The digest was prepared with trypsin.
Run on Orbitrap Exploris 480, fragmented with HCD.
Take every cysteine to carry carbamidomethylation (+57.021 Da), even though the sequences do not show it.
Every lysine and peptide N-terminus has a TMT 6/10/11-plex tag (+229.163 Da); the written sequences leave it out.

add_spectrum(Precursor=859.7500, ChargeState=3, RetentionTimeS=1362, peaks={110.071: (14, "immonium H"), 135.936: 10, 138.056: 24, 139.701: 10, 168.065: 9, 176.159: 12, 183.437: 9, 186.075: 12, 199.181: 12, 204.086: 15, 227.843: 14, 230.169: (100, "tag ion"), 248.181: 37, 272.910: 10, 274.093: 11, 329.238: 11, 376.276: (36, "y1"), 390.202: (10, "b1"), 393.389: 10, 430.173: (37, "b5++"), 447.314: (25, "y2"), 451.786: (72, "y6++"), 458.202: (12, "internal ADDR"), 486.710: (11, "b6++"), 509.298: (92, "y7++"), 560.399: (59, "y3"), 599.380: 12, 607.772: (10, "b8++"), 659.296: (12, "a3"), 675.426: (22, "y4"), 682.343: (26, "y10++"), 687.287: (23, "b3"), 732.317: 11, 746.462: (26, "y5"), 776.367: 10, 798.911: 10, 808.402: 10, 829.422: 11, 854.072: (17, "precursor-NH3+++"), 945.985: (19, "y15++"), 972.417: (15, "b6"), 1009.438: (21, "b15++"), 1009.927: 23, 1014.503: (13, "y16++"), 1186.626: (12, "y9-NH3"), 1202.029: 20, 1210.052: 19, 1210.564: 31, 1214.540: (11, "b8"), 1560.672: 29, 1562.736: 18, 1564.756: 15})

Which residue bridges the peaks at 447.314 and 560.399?
They sit 113.085 apart, and that matches leucine or isoleucine (L/I) (residue mass 113.084).

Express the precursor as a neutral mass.
2576.228 Da, the result of (m/z minus 1.00728) times 3.

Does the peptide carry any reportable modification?
No, there is none to report.

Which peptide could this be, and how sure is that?
CCHGDLLECADDRADLAK
Reliability: 99%
Competing matches: -

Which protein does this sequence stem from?
Albumin (ALB, P02768), residues 269 to 286 (other genes whose proteins hold it: 1).

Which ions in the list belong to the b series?
b1, b3, b5, b6, b8 and b15.

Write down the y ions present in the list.
y1, y2, y3, y4, y5, y6, y7, y10, y15 and y16.